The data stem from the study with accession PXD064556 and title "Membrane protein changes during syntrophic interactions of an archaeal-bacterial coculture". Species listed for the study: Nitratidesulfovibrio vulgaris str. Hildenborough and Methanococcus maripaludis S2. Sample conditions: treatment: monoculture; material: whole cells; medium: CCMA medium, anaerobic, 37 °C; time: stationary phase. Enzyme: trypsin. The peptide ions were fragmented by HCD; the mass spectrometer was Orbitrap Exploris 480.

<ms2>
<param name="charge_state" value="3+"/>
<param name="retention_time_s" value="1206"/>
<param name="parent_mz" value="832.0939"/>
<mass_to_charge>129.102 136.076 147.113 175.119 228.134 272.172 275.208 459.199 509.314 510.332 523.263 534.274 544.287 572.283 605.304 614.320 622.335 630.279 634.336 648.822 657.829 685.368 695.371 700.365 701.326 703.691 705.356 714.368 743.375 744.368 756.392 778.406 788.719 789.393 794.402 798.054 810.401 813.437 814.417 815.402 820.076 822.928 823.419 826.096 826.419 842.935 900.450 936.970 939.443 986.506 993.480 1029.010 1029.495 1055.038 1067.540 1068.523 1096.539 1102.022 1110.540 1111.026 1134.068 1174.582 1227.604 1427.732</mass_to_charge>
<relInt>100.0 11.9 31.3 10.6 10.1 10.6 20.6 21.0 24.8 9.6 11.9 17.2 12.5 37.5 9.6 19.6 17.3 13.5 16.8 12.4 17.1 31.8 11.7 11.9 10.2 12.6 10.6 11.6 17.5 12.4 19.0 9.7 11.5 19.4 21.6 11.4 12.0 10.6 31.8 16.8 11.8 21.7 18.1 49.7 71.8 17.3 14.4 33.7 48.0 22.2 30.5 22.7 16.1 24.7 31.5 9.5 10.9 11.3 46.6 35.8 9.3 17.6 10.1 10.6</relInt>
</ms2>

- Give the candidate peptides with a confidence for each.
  {"LNGTHVKNYAESLKEDADAYKK": 0.99}

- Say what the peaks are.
  y1 147.113 | y2 275.208 | y4 509.314 | y6 695.371 | y7 810.401 | y8 939.443 | y9 1067.540 | y9 2+ 534.274 | y11 2+ 634.336 | y16 2+ 936.970 | y17 2+ 986.506 | y18 2+ 1055.038 | y20 2+ 1134.068 | y21 3+ 794.402 | b2 228.134 | b5 523.263 | b6 622.335 | b11 1227.604 | b11 2+ 614.320 | b12 2+ 657.829 | b13 1427.732 | b13 2+ 714.368 | b14 2+ 778.406 | b15 2+ 842.935 | b16 2+ 900.450 | b18 2+ 993.480 | b19 2+ 1029.010 | b20 2+ 1110.540 | b21 2+ 1174.582 | y1-H2O 129.102 | y19-H2O 2+ 1096.539 | b6-NH3 605.304 | b12-H2O 2+ 648.822 | b13-H2O 2+ 705.356 | b20-NH3 2+ 1102.022 | p-H2O 3+ 826.096 | p-NH3 3+ 826.419 | immonium Y 136.076